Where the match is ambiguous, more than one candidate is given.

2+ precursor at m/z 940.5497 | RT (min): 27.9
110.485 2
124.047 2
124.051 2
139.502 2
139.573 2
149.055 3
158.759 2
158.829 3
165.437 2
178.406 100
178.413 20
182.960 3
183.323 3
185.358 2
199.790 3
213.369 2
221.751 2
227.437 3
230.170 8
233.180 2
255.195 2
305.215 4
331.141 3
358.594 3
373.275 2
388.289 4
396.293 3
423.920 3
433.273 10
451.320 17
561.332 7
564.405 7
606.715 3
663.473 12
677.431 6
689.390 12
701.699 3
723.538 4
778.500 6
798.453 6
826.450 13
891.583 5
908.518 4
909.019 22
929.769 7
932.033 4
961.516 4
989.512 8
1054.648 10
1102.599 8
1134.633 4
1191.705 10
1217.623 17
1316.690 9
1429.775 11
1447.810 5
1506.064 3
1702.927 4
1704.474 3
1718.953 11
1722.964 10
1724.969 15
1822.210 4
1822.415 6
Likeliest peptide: (tmtpro)-QQQHYLDVIK(tmtpro) (99%)
Chemical formula: C73[13C]14H140N18[15N]4O23; Precursor mass error: +1.9 ppm; Matched intensity: 38%; Bonds covered: 9 of 9; Protein's organism: Homo sapiens; Measured neutral mass: 1879.085 Da
Peak annotations: y1 at 451.32 | y2 at 564.41 | y3 at 663.47 | y4 at 778.50 | y5 at 891.58 | y6 at 1054.65 | y7 at 1191.71 | b1 at 433.27 | b2 at 561.33 | b3 at 689.39 | b4 at 826.45 | b5 at 989.51 | b6 at 1102.60 | b7 at 1217.62 | b8 at 1316.69 | b9 at 1429.78 | a4 at 798.45 | a5 at 961.52 | precursor-NH3(2+) at 932.03 | whole tag at 305.22

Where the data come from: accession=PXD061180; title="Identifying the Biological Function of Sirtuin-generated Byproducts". Organism(s): Homo sapiens. Sample conditions: strain: HCT116; material: cell lysate; extract: soluble fraction after 48-58 °C heat gradient; multiplexed treatments: water control, O-acetyl-ADP-ribose, ADP-ribose, nicotinamide, NAD, AMP (1 mM each). Enzymatic digestion was performed using trypsin. Acquisition: HCD on Orbitrap Fusion Lumos.